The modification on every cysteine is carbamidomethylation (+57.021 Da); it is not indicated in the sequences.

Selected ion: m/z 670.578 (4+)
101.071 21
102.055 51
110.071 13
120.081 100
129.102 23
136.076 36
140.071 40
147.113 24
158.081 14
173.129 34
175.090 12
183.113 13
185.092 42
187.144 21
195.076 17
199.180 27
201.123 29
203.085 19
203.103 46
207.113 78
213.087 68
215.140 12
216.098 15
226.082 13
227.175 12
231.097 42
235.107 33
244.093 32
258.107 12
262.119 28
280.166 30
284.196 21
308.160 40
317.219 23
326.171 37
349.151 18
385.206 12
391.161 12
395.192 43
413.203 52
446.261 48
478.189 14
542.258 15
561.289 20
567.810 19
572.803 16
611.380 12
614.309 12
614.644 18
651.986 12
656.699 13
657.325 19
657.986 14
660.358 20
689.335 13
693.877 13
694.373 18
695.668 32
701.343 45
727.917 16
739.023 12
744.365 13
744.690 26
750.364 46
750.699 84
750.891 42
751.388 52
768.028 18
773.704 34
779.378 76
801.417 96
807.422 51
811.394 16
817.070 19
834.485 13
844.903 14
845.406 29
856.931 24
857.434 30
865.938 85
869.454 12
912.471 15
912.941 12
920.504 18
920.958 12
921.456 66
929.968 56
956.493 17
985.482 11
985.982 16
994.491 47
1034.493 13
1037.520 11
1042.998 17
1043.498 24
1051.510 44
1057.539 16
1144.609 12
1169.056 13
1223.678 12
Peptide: ETLSFNEQETNKSHLFVDEGLKN (99%)
Molecular formula: C116H179N31O42; Monoisotopic mass: 2678.2824 Da; Matched intensity: 56%; Cleavages seen: 10 of 22; From protein: Intraflagellar transport protein 140 homolog (IFT140, Q96RY7); Location: 623-645; Observed mass: 2678.283 Da; Order not fixed by the main ion series: E1-T2, S4-F5, K12-L15, F16-N23
Fragment ions: y8 921.456 | y12++ 693.877 | y13++ 750.891 | y14++ 801.417 | y15++ 865.938 | y16++ 929.968 | y17++ 994.491 | y18++ 1051.510 | y18+++ 701.343 | y20+++ 779.378 | y21+++ 817.070 | b2 231.097 | y6-H2O 657.325 | y15-H2O++ 856.931 | y15-NH3++ 857.434 | y16-H2O++ 920.958 | y17-H2O++ 985.482 | y17-NH3++ 985.982 | y18-NH3++ 1042.998 | b2-H2O 213.087 | b3-H2O 326.171 | b4-H2O 413.203 | a1 102.055 | a2 203.103 | internal LS-CO 173.129 | internal LS-H2O 183.113 | internal TL-CO 187.144 | internal LS 201.123 | internal SF-CO 207.113 | internal TL 215.140 | internal TN 216.098 | internal NE-H2O 226.082 | internal SF 235.107 | internal NE 244.093 | internal EQ 258.107 | internal FN 262.119 | internal SFN 349.151 | internal FNE 391.161 | imm Q 101.071 | imm H 110.071 | imm F 120.081 | y12++ isotope 694.373 | y13++ isotope 751.388 | y18-NH3++ isotope 1043.498

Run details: Sample origin: Homo sapiens. Experimental condition: strain: Jurkat; extract: K-GG peptide immunoprecipitation; method: SILAC triple labelling (light/medium/heavy), basic reversed-phase fractionation; fraction: basic reversed-phase fraction 7. For these spectra the fragmentation method was HCD.